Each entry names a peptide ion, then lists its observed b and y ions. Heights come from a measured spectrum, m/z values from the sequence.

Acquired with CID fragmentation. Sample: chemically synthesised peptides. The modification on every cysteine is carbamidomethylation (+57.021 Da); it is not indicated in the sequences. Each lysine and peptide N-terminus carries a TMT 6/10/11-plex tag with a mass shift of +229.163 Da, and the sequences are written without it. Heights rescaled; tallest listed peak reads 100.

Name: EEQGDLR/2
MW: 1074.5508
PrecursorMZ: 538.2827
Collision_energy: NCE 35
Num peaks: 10
175.119 4 y1
230.629 1 y4(2+)
288.203 70 y2
359.213 2 b1
460.251 2 y4
488.255 5 b2
588.310 2 y5
717.353 1 y6
788.362 100 b5
901.446 3 b6

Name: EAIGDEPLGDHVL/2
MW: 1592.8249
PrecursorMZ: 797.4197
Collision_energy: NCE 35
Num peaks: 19
359.213 2 b1
368.229 3 y3
430.250 3 b2
540.278 3 y5
543.334 4 b3
582.798 4 y11(2+)
600.355 1 b4
682.338 100 b11(2+)
715.382 31 b5
731.872 62 b12(2+)
750.414 9 y7
844.425 20 b6
879.457 6 y8
941.478 1 b7
1051.505 2 y10
1054.562 8 b8
1111.583 4 b9
1226.610 20 b10
1235.627 1 y12

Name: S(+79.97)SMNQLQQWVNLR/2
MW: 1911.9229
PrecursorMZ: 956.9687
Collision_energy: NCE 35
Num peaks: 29
288.203 9 y2
397.169 29 b1
402.246 56 y3
408.230 2 y6(2+)
472.259 2 y7(2+)
484.201 8 b2
501.314 40 y4
528.801 5 y8(2+)
592.830 3 y9(2+)
615.241 14 b3
649.852 8 y10(2+)
687.394 100 y5
715.372 5 y11(2+)
729.284 39 b4
815.452 83 y6
857.343 46 b5
943.511 55 y7
970.427 19 b6
1056.595 65 y8
1098.485 49 b7
1184.653 45 y9
1226.544 38 b8
1298.696 55 y10
1412.623 24 b9
1429.737 29 y11
1511.692 41 b10
1516.769 86 y12
1625.734 17 b11
1738.818 22 b12